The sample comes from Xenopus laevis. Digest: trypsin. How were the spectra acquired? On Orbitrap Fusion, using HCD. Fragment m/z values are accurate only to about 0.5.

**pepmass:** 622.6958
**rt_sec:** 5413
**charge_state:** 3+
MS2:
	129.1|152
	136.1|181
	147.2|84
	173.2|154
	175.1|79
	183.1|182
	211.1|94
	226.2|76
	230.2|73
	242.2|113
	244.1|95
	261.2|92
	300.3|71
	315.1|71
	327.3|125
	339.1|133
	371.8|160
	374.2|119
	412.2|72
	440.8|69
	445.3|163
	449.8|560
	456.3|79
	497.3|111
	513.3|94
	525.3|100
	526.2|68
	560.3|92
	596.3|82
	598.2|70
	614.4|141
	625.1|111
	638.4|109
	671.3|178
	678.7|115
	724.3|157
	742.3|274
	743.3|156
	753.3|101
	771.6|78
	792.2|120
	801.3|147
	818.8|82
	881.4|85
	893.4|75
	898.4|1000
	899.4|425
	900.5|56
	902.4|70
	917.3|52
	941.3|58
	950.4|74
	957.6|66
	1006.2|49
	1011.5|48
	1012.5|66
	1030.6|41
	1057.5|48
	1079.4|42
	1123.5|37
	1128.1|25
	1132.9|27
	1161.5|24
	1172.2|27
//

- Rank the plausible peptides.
  IQTAVSAALLPLQDALNK - 0.99

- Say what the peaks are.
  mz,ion
129.1,y1-18
147.2,y1
242.2,b2
244.1,y2-17
261.2,y2
315.1,a3
371.8,b8^2+
374.2,y3
445.3,y4
449.8,y8^2+
497.3,y9-18^2+
513.3,b5
560.3,y5
598.2,y11^2+
671.3,b7
724.3,b8-18
742.3,b8
743.3,b8 isotope
753.3,y15-18^2+
801.3,y7
881.4,y8-17
898.4,y8
899.4,y8 isotope
1011.5,y9

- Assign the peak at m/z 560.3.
  Peak at m/z 560.3, assigned y5: the last 5 residues (DALNK), charge 1+.

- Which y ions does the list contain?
  y1, y2, y3, y4, y5, y7, y8, y9 and y11.